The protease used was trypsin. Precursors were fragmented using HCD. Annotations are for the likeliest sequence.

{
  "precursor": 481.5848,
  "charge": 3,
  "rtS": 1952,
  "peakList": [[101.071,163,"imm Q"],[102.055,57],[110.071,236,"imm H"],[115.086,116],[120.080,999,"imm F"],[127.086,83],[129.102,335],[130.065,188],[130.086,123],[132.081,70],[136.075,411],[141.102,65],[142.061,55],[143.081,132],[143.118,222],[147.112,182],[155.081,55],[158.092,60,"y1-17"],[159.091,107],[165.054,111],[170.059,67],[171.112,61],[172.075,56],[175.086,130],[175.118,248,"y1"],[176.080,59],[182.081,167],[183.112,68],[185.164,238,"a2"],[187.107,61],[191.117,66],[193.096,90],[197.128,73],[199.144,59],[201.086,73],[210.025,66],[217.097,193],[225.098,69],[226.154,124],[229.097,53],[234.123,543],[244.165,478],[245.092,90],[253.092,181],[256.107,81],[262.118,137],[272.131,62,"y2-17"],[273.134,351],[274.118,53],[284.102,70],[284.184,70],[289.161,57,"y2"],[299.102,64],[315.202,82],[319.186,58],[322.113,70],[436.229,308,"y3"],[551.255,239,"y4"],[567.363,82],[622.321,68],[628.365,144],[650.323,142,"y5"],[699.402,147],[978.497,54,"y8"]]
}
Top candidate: VIDHSIQVDFNR - 99%
Chemical formula: C63H99N19O20 | Precursor error: +0.8 ppm | Share of listed intensity explained: 30% | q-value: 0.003